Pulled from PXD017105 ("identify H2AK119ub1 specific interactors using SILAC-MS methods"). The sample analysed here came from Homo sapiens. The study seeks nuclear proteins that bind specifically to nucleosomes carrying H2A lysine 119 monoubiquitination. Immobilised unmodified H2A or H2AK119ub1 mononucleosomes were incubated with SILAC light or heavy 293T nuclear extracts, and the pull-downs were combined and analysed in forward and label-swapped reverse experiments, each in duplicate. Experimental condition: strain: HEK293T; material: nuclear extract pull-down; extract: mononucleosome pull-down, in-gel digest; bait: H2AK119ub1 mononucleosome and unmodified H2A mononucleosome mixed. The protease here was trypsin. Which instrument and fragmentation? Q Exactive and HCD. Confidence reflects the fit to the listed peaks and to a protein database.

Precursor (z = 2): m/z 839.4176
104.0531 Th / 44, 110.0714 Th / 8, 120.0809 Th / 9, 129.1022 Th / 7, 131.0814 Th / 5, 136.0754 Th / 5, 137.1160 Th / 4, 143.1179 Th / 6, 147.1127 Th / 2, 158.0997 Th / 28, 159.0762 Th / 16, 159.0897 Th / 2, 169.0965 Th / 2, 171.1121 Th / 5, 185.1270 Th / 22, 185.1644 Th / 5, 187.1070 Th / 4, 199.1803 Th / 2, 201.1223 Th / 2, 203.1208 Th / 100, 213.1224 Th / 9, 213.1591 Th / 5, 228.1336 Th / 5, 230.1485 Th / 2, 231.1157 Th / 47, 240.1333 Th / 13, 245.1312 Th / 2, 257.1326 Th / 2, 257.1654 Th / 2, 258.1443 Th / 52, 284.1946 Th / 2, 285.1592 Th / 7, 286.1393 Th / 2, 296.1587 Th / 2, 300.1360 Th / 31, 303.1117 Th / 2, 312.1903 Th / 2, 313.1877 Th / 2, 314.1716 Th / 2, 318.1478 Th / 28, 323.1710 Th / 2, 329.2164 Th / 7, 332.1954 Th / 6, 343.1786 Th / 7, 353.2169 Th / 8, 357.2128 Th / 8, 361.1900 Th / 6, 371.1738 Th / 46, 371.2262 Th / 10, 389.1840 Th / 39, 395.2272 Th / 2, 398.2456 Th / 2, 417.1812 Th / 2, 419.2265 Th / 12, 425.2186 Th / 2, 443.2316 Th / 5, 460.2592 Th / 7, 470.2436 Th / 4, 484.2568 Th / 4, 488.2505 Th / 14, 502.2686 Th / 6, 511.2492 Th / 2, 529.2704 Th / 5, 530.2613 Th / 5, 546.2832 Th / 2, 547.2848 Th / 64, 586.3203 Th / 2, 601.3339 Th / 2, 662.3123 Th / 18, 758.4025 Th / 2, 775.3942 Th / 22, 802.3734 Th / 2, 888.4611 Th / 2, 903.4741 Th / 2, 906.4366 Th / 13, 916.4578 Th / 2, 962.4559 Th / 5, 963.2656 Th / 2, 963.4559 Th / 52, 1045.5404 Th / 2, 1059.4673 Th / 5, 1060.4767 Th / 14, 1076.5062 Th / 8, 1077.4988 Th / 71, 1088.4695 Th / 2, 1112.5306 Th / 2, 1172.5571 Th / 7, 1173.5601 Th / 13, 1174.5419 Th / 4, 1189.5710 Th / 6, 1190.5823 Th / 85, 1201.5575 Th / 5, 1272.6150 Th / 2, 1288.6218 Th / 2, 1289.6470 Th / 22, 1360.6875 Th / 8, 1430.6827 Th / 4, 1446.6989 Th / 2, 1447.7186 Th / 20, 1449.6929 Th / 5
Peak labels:
y(1) +R[Label:13C(6)15N(4)]: 185.1270
y(2) +F: 332.1954
y(3) +S: 419.2265
y(4) +Q: 547.2848
y(5) +D: 662.3123
y(6) +L: 775.3942
y(7) +M: 906.4366
y(8) +G: 963.4559
y(9) +N: 1077.4988
y(10) +L: 1190.5823
y(11) +V: 1289.6470
y(12) +A: 1360.6875
y(13) +S: 1447.7186
b(2) +MV: 231.1157
b(3) +S: 318.1478
b(4) +A: 389.1840
b(5) +V: 488.2505
b(6) +L: 601.3339
y(4)-H2O: 529.2704
y(4)-NH3: 530.2613
y(9)-NH3: 1060.4767
y(10)-NH3: 1173.5601
y(11)-NH3: 1272.6150
y(13)-NH3: 1430.6827
b(3)-H2O: 300.1360
b(4)-H2O: 371.1738
b(5)-H2O: 470.2436
a(2): 203.1208
a(4): 361.1900
a(5): 460.2592
int(SA-CO): 131.0814
int(AV-CO): 143.1179
int(SA): 159.0762
int(VS-H2O): 169.0965
int(AV): 171.1121
int(VL-CO): 185.1644
int(VS): 187.1070
int(VL): 213.1591
int(LN): 228.1336
int(VSA-H2O): 240.1333
int(ML): 245.1312
int(VSA): 258.1443
int(AVL): 284.1946
int(NGM): 303.1117
int(VSAV): 357.2128
int(SAVL): 371.2262
int(GMLD): 417.1812
imm. M: 104.0531
imm. F: 120.0809
Match: MVSAVLNGMLDQSFR[Label:13C(6)15N(4)] [99%]
PTMs: a heavy SILAC label on R15; Share of listed intensity explained: 83%; Bonds covered: 13 of 14; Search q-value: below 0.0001; Protein match: DNA-dependent protein kinase catalytic subunit (PRKDC, P78527); Location: 1592-1606; Species: Homo sapiens; Observed mass: 1676.821 Da; Residues whose order the peaks leave open: M1-V2